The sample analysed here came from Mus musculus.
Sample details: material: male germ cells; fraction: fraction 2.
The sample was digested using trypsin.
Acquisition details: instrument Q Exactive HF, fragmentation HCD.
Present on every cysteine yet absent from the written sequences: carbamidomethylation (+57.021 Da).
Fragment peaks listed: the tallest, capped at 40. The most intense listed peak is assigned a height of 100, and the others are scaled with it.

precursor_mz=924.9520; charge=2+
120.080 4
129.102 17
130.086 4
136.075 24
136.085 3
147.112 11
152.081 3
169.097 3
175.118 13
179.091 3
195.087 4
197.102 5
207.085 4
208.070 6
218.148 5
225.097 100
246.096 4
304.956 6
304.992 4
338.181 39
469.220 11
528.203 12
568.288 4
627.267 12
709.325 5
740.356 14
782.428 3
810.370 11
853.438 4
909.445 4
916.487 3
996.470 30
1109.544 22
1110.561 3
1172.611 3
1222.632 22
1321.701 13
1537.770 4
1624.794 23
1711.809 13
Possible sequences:
1) HSSTDVLLSVTGEQYGR - 0.98
Elemental formula: C78H125N23O29; Monoisotopic mass: 1847.9014 Da; Precursor mass error: -6.4 ppm; Source protein: Stromal cell-derived factor 2 (Sdf2, Q9DCT5); Location: 152-168; Precursor neutral mass: 1847.889 Da; Order not fixed by the main ion series: T4-D5, G12-G16
Peak assignments:
| m/z | ion |
|---|---|
| 225.097 | b2 |
| 996.470 | y9 |
| 136.075 | Imm-Y |
| 1624.794 | y15 |
| 1109.544 | y10 |
| 1222.632 | y11 |
| 740.356 | b7 |
| 175.118 | y1 |
| 1321.701 | y12 |
| 1711.809 | y16 |
| 528.203 | b5 |
| 627.267 | b6 |
| 810.370 | y7 |
| 197.102 | a2 |
| 709.325 | y6 |
| 853.438 | b8 |
| 909.445 | y8 |
| 1537.770 | y14 |
| 207.085 | b2-18 |